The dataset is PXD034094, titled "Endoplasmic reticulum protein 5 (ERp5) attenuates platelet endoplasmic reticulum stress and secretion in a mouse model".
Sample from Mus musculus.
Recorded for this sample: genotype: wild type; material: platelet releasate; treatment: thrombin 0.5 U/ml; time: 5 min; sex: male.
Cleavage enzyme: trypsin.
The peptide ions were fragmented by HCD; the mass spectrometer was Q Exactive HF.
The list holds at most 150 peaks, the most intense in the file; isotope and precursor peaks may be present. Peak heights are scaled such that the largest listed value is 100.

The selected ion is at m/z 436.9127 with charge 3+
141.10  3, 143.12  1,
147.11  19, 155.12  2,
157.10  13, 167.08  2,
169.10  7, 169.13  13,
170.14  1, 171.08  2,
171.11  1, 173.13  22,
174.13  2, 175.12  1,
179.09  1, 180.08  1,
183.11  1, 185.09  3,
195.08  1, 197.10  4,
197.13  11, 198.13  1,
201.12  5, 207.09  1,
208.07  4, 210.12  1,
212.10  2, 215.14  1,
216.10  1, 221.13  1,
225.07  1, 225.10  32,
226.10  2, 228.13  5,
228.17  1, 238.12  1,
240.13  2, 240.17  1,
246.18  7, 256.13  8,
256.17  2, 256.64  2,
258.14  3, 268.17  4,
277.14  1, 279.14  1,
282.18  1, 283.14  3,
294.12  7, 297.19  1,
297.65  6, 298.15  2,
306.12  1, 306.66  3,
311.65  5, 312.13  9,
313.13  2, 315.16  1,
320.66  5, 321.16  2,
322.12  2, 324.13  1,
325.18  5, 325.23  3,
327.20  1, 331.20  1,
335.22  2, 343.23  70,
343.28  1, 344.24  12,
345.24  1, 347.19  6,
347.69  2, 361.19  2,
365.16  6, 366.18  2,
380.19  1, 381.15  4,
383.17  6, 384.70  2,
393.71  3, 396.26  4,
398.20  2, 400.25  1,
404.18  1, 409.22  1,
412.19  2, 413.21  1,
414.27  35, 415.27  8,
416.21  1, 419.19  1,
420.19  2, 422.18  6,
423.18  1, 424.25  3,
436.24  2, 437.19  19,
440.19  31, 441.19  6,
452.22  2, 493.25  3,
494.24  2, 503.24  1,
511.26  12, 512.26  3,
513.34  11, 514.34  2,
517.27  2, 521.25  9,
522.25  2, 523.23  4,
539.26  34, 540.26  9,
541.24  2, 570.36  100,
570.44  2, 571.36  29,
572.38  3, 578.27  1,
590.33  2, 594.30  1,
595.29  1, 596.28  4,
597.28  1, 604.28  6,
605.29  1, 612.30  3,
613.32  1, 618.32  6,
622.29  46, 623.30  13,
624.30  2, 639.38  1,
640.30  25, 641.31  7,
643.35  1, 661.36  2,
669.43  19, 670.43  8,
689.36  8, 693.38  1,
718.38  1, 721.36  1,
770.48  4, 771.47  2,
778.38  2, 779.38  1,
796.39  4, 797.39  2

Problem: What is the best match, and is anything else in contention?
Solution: SHSAGVTVGVAPVK
Match probability: 99%
Alternatives: none

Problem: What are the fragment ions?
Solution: internal AP-CO at 141.10; internal VA-CO at 143.12; y1 at 147.11; internal GV at 157.10; internal AP at 169.10; internal PV-CO at 169.13; internal PV-CO M+1 at 170.14; internal VA at 171.11; internal VT-CO at 173.13; internal VT-CO M+1 at 174.13; internal VT-H2O at 183.11; a2 at 197.10; internal PV at 197.13; internal PV M+1 at 198.13; internal VT at 201.12; b2-H2O at 207.09; internal SAG at 216.10; b2 at 225.10; b2 M+1 at 226.10; internal AGV at 228.13; y2-H2O at 228.17; internal GVT-H2O at 240.13; y2 at 246.18; internal VGV at 256.17; internal GVT at 258.14; internal VAP at 268.17; b3-H2O at 294.12; b7-H2O++ at 311.65; b3 at 312.13; b3 M+1 at 313.13; internal SAGV at 315.16; b7++ at 320.66; b7++ M+1 at 321.16; y7++ at 335.22; y3 at 343.23; y3 M+1 at 344.24; y3 M+2 at 345.24; b8-H2O++ at 361.19; b4-H2O at 365.16; b4 at 383.17; y4-H2O at 396.26; a5 at 412.19; y4 at 414.27; y4 M+1 at 415.27; b5-H2O at 422.18; b5-H2O M+1 at 423.18; b5 at 440.19; b5 M+1 at 441.19; a6 at 511.26; a6 M+1 at 512.26; y5 at 513.34; y5 M+1 at 514.34; b6-H2O at 521.25; b6-H2O M+1 at 522.25; b6 at 539.26; b6 M+1 at 540.26; y6 at 570.36; y6 M+1 at 571.36; a7 at 612.30; b7-H2O at 622.29; b7-H2O M+1 at 623.30; b7-H2O M+2 at 624.30; b7 at 640.30; b7 M+1 at 641.31; y7 at 669.43; y7 M+1 at 670.43; b8-H2O at 721.36; y8 at 770.48; b9-H2O at 778.38; b9-H2O M+1 at 779.38; b9 at 796.39; b9 M+1 at 797.39

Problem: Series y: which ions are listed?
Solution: y1, y2, y3, y4, y5, y6, y7 and y8.

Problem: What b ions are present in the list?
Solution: b2, b3, b4, b5, b6, b7 and b9.